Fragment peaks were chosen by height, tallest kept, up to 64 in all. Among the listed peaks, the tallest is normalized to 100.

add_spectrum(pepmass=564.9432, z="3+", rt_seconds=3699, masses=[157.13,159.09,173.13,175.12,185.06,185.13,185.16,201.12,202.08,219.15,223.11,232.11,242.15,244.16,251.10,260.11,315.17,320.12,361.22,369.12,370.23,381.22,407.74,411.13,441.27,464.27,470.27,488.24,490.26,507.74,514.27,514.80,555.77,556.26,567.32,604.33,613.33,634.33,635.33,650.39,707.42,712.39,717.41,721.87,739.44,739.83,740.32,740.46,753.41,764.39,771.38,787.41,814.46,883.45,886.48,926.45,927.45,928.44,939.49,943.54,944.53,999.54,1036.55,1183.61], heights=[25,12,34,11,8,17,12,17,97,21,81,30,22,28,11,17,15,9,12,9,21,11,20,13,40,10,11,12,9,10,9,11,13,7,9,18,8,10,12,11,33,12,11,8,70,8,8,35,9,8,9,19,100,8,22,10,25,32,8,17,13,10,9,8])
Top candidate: SYC[Carbamidomethyl]VFSNQGGLVHPK
Certainty: 0.90
PTMs: carbamidomethylation on C3
Cleavages seen: 8 of 14
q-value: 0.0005
Source protein: Eukaryotic translation initiation factor 6 (Eif6, G3HAQ2)
Location: 150-164
Protein's organism: Cricetulus griseus
Order not shown by the fragments: S1-Y2, S6-Q8, G10-V12, P14-K15
Peak labels: a2 223.11, y2 244.16, b2 251.10, y3 381.22, b3 411.13, y6 650.39, y7 707.42, y13^2 721.87, y10 1036.55, y11 1183.61

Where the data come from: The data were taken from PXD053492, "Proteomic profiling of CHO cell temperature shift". Sampled organism(s): Cricetulus griseus. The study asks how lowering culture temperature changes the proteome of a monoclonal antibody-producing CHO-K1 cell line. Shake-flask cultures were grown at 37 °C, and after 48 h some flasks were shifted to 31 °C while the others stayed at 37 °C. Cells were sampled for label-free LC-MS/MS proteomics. The sample: strain: CHO-K1 (monoclonal antibody producing); material: cells; medium: SFM-II; treatment: temperature shift to 31 °C. Proteins were digested with trypsin. The instrument was Orbitrap Eclipse, and the fragmentation method was HCD.